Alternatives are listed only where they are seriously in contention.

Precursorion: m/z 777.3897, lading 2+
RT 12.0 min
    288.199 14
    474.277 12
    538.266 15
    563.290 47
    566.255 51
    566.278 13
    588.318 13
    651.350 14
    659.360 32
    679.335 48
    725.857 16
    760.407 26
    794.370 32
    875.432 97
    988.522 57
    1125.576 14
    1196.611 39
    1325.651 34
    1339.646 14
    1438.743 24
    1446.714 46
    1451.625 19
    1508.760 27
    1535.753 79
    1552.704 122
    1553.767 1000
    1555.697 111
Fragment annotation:
m/z 474.277: y3
m/z 563.290: y9²⁺
m/z 566.255: b5
m/z 588.318: y4
m/z 659.360: y5
m/z 679.335: b6
m/z 760.407: y6
m/z 794.370: b7
m/z 875.432: y7
m/z 988.522: y8
m/z 1125.576: y9
m/z 1196.611: y10
m/z 1325.651: y11
m/z 1438.743: y12
m/z 1553.767: parent
Peptide call: DLEAHIDTANK(cam)NR
Confidence in the match: 70%
Lower-ranked matches: something else, probability 30%
Precursor neutral mass: 1552.765 Da

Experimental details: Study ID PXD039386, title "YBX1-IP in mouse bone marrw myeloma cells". The biological material was derived from Mus musculus. The sample: material: bone marrow myeloma cells; treatment: immunoprecipitation with anti-YBX1 antibody; extract: YBX1 immunoprecipitate, in-gel trypsin digest. For digestion, trypsin was used. The instrument in this experiment was Q Exactive HF; ions were fragmented by CID.